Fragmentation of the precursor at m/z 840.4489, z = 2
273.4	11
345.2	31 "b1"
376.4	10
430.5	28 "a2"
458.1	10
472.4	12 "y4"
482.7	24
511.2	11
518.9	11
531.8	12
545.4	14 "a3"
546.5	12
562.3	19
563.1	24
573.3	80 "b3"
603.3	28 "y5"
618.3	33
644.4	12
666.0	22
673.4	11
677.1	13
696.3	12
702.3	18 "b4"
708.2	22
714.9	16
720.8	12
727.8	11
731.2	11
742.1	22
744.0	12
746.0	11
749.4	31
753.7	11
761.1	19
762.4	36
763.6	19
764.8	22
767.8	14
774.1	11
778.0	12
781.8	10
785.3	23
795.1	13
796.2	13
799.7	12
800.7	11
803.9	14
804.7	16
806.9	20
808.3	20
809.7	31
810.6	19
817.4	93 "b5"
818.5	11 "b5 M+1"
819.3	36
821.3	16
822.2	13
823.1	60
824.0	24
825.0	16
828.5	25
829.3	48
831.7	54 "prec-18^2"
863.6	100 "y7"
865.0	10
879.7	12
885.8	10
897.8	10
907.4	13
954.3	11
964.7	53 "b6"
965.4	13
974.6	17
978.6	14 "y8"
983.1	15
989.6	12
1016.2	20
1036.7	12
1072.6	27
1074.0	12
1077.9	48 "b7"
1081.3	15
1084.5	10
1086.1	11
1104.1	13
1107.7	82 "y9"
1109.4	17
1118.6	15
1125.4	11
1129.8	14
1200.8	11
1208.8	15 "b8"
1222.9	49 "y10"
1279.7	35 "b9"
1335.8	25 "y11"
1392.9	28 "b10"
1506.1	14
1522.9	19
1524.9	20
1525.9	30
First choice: [TMT6plex]-DIDEDFLMAILR, probability 99%
PTMs: a TMT 6/10/11-plex tag on the N-terminus; Chemical formula: C72[13C]4H123N16[15N]O23S; Theoretical neutral mass: 1678.8803 Da; Protein's organism: Paratrimastix pyriformis; Measured neutral mass: 1678.883 Da

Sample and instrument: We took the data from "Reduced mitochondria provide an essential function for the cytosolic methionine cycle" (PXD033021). The sample material stems from Paratrimastix pyriformis. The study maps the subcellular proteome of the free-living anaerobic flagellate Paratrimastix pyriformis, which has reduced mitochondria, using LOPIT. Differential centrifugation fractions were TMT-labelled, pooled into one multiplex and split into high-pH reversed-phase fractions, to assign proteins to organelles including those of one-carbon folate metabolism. Conditions of this sample: material: cells; tmt channels: differential centrifugation subcellular fractions (LOPIT). Digestion protease: trypsin. Fragment spectra were generated by CID and measured on Orbitrap Fusion. Fragment masses are of low resolution, good to about 0.5 m/z.